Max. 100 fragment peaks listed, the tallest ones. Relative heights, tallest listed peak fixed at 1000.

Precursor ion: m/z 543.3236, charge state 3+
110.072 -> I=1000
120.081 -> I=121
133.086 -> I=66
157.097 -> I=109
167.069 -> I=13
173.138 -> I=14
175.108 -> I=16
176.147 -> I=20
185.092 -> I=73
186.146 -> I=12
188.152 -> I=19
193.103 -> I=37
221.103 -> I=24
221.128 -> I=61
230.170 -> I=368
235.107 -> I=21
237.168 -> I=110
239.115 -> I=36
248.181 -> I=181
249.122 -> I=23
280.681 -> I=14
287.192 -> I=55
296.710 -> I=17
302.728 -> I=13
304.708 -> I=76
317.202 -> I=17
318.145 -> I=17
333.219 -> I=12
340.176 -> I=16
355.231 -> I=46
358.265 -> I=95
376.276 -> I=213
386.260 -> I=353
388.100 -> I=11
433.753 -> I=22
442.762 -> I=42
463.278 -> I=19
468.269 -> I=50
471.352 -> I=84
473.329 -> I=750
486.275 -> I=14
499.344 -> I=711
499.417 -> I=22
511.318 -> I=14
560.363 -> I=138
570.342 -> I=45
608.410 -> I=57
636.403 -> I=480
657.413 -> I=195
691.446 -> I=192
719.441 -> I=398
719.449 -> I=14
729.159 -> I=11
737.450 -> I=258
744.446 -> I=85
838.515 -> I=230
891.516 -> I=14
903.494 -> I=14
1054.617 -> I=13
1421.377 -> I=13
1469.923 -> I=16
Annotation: {"y(1)": 376.276, "y(2)": 473.329, "y(2)²⁺": 237.168, "y(3)": 560.363, "y(3)²⁺": 280.681, "y(4)": 657.413, "y(5)": 744.446, "y(6)": 891.516, "b(1)": 287.192, "b(2)": 386.260, "b(3)": 499.344, "b(4)": 636.403, "b(5)": 737.450, "b(6)²⁺": 442.762, "b(7)²⁺": 486.275, "b(5)-H2O": 719.441, "b(6)-H2O²⁺": 433.753, "a(2)": 358.265, "a(3)": 471.352, "a(4)": 608.410, "int. SP-CO": 157.097, "int. SP": 185.092, "int. HT-H2O": 221.103, "int. TF-CO": 221.128, "int. FS": 235.107, "int. HT": 239.115, "int. TF": 249.122, "imm H": 110.072, "imm F": 120.081, "intact tag": 230.170}
Peptide: [+229.1629]-GVLHTFSPSPK[+229.1629] (0.99)
Calculated mass: 1626.9499 Da; Backbone bonds with an ion: 10 of 10; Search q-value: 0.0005; Protein's organism: Homo sapiens; Neutral mass: 1626.949 Da

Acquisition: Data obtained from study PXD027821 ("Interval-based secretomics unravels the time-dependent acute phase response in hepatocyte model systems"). Derived from Homo sapiens. Recorded for this sample: material: secretome (cell culture supernatant). Protein digestion was performed with trypsin. Spectra were acquired on Q Exactive.